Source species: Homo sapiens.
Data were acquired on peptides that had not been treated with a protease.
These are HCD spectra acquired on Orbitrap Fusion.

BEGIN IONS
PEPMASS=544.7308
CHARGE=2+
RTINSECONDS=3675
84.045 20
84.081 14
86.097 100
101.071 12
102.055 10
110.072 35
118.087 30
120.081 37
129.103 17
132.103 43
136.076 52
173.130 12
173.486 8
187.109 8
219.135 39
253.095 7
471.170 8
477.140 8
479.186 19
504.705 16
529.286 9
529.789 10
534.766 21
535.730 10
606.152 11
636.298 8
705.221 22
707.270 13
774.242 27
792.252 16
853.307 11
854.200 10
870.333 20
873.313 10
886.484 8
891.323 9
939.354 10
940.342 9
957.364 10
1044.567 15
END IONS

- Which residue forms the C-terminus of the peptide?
  Leucine or isoleucine, symbol L/I.

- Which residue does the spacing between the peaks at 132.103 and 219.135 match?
  The separation is 87.032, consistent with serine (S) at residue mass 87.032.

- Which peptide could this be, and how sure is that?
  FSDENNYSL (99%)

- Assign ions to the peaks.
  132.103 is y1 +L, 219.135 is y2 +S, 479.186 is b4, 707.270 is b6 +NN, 870.333 is b7 +Y, 957.364 is b8 +S, 853.307 is b7-NH3, 939.354 is b8-H2O, 940.342 is b8-NH3, 535.730 is parent-H2O++, 84.045 is immonium E-H2O, 86.097 is immonium L/I, 102.055 is immonium E, 120.081 is immonium F, 136.076 is immonium Y

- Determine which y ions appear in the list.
  y1 and y2.

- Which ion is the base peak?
  What appears at m/z 86.097 is immonium L/I, namely the immonium ion of leucine or isoleucine.